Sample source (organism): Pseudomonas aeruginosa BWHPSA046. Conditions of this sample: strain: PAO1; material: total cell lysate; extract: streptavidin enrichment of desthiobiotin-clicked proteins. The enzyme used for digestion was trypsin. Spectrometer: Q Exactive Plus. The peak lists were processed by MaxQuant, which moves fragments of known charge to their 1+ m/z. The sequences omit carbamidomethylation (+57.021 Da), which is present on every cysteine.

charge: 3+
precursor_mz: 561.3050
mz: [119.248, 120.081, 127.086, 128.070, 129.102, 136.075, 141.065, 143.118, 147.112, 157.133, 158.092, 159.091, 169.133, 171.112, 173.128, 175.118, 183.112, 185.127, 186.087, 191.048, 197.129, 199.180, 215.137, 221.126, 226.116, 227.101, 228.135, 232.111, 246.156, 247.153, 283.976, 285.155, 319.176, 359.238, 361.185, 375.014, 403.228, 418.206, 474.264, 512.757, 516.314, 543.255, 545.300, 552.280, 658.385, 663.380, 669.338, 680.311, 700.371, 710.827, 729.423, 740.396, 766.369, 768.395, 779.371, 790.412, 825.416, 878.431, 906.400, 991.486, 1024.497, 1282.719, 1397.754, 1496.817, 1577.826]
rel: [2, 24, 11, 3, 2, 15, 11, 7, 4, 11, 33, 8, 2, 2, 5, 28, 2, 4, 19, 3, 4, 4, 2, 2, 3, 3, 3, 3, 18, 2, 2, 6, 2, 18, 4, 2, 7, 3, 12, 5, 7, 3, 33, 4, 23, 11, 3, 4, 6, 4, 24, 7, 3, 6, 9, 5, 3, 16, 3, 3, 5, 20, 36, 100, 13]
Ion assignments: y1 +R 175.118, y3 +AL 359.238, y4 +D 474.264, y5 +A 545.300, y6 +L 658.385, y7 +A 729.423, y12 1282.719, y13 +D 1397.754, y14 +V 1496.817, b2 +NA 186.087, b3 +V 285.155, b8 825.416, b10++ +QA 512.757, y14-NH3++ 740.396, a2 158.092, internal-AV-CO 143.118, internal-AL-CO 157.133, internal-AV 171.112, internal-AL 185.127
Rank 1: NAVDRPTAQALADALR
Estimated confidence: 99%
Other contenders: n/a
Modified residues: none
Formula: C70H120N24O24
Calculated mass: 1680.8907 Da
Backbone bonds with an ion: 10 of 15
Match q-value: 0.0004
Precursor neutral mass: 1680.893 Da
Order not shown by the fragments: N1-A2, R5-A8, A14-L15